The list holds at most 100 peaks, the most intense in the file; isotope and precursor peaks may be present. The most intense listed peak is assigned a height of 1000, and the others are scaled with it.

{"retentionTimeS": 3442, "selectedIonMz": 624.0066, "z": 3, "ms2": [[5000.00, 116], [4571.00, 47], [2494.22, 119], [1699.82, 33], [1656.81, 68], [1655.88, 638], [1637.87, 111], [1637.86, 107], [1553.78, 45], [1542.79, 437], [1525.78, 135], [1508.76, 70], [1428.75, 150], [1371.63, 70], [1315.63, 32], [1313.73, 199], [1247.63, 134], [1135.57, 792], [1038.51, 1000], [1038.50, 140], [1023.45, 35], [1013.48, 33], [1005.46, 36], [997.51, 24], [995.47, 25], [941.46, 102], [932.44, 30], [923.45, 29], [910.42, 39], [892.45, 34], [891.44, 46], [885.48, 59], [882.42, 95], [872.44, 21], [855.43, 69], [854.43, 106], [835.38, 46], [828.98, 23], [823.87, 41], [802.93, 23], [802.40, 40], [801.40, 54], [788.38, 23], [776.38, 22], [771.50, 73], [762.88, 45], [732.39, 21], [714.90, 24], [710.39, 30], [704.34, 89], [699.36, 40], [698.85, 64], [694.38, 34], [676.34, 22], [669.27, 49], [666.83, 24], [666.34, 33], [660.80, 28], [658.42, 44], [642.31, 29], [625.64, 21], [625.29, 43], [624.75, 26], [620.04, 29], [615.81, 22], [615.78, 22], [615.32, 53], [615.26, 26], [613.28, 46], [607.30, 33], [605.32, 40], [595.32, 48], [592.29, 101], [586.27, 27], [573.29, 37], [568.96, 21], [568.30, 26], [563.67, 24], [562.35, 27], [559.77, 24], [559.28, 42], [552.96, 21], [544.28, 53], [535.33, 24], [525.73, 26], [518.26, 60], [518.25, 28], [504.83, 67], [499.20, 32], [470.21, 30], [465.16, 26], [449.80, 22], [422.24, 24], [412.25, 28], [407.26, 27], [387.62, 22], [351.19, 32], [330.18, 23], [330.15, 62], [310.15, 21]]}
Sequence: TLLNDGDDQKLHLFIK 0.90
Modified residues: none
Calculated monoisotopic mass: 1868.9996 Da
Precursor mass error: -0.9 ppm
Intensity explained: 23%
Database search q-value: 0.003
Measured neutral mass: 1868.998 Da
Fragment annotation:
y3: 407.26
y7++: 449.80
y11: 1313.73
y12: 1428.75
y13: 1542.79
y14: 1655.88
b13++: 732.39
y13-NH3: 1525.78
y14-H2O: 1637.86
b12-H2O++: 666.83

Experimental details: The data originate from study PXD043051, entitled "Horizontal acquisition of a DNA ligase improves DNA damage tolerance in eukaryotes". In terms of species, the sample is from Adineta vaga. The enzyme used for digestion was trypsin. Acquisition instrument: timsTOF Pro.